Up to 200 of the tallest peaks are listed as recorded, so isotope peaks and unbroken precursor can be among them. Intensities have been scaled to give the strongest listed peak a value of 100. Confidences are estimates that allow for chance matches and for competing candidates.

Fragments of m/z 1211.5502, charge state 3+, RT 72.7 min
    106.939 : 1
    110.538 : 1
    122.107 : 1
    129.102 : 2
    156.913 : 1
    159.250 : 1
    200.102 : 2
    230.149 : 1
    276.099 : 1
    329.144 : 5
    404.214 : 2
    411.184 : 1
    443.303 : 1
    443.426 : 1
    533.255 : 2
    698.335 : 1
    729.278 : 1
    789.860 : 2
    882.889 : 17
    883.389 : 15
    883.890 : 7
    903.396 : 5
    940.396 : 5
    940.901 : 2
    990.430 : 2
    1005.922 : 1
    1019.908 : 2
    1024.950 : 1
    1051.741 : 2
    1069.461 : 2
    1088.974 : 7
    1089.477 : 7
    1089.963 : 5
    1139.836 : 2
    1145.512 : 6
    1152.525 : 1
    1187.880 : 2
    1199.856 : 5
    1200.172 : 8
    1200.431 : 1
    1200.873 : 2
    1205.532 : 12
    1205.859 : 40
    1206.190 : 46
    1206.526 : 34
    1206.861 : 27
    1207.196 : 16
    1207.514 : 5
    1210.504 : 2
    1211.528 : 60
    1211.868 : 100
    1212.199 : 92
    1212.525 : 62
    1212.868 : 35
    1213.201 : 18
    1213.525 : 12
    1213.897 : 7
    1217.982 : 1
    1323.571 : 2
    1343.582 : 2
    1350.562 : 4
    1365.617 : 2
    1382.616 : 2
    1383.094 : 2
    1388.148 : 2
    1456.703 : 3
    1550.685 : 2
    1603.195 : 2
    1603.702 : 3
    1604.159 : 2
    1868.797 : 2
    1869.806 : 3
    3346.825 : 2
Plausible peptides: {"QAEVANQETKEDLPAEN(deam)GETKTEESPASDEAGEK": 0.90}
Modifications: deamidation on N17; Matched intensity: 36%; Protein: Non-histone chromosomal protein HMG-14 (HMGN1, P05114)
Matched peaks: y1-H2O (129.102) | b2 (200.102) | int(TK) (230.149) | b3 (329.144) | y4 (404.214) | b4-NH3 (411.184) | y5 (533.255) | y15²⁺ (789.860) | y17²⁺ (882.889) | y17²⁺ isotope (883.389) | y17²⁺ 2nd isotope (883.890) | y9 (903.396) | y18²⁺ (940.396) | y18²⁺ isotope (940.901) | y10 (990.430) | b20-H2O²⁺ (1069.461) | y21²⁺ (1088.974) | y21²⁺ isotope (1089.477) | y22²⁺ (1145.512) | precursor-H2O³⁺ (1205.532) | precursor-NH3³⁺ (1205.859) | precursor-NH3³⁺ isotope (1206.190) | precursor-NH3³⁺ 2nd isotope (1206.526) | precursor-NH3³⁺ 3rd isotope (1206.861) | b12 (1343.582) | b25²⁺ (1365.617) | b13 (1456.703) | b29²⁺ (1550.685) | y30²⁺ (1603.195) | y30²⁺ isotope (1603.702)

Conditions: Organism: Homo sapiens. Experimental condition: material: prostate tissue (FFPE radical prostatectomy); extract: whole cell protein extract, SAX fractionated; method: Super-SILAC spike-in reference, Q Exactive. The peptides come from proteins digested with trypsin. Method used for fragmentation: HCD.